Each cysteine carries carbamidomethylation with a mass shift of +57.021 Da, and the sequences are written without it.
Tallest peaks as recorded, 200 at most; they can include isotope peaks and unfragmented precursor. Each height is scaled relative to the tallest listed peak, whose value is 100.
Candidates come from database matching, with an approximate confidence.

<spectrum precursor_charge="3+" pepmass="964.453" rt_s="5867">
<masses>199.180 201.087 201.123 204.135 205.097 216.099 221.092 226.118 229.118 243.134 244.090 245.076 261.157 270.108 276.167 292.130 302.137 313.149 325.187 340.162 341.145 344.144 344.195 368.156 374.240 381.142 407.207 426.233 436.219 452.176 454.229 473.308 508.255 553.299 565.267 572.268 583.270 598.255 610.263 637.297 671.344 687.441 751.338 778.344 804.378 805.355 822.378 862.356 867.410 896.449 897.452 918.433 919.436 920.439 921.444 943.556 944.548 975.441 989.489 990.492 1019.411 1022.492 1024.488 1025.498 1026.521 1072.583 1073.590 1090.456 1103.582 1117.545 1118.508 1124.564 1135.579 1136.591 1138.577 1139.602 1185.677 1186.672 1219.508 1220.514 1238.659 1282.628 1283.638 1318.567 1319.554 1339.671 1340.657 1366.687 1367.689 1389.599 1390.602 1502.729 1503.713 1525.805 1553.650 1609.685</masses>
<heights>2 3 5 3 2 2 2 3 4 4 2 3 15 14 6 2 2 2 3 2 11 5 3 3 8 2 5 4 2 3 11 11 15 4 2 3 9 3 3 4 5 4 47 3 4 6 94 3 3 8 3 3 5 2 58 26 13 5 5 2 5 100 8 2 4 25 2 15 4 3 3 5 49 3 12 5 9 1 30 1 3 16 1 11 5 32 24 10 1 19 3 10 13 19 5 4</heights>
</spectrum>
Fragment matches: 276.17 [y2 +TR], 407.21 [y3 +M], 508.26 [y4 +T], 637.30 [y5 +E], 751.34 [y6 +N], 822.38 [y7 +A], 921.44 [y8 +V], 1022.49 [y9 +T], 1135.58 [y10 +L], 1282.63 [y11 +F], 1339.67 [y12 +G], 1502.73 [y13 +Y], 201.09 [b2 +AE], 302.14 [b3 +T], 862.36 [b8], 975.44 [b9 +L], 1090.46 [b10 +D], 1219.51 [b11 +E], 610.26 [b11²⁺], 1318.57 [b12 +V], 1389.60 [b13 +A], 1609.69 [b15 +YG], 805.36 [b15²⁺], 804.38 [y7-H2O], 1117.55 [y10-H2O], 341.15 [b4-H2O], 201.12 [int TV], 205.10 [int GF], 216.10 [int NE-CO], 221.09 [int YG], 229.12 [int DL], 244.09 [int NE], 245.08 [int DE], 261.16 [int FL], 292.13 [int AYG], 344.14 [int DLD], 1136.59 [y10+i], 1220.51 [b11+i], 1283.64 [y11+i], 1390.60 [b13+i]
First choice: AETGKEMDLDEVAYGFLTVANETMTR
Confidence: 0.99
Not ruled out: n/a
Formula: C123H195N31O45S2 | Theoretical neutral mass: 2890.3365 Da | Bonds covered: 19 of 25 | Precursor neutral mass: 2890.337 Da | Order taken from the database: A1-E2, G4-D8, T25-R26

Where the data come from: Sample from Sordaria macrospora. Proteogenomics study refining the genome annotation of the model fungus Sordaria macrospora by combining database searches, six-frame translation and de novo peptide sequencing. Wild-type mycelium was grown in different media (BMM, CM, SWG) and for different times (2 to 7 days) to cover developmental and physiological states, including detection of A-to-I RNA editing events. Recorded for this sample: strain: R19027 (wild type); genotype: wild type; genome: PRJNA391581; material: mycelium; time: 7 days; medium: BMM liquid medium; method: trypsin digestion, pH 8. Proteins were cut into peptides with trypsin.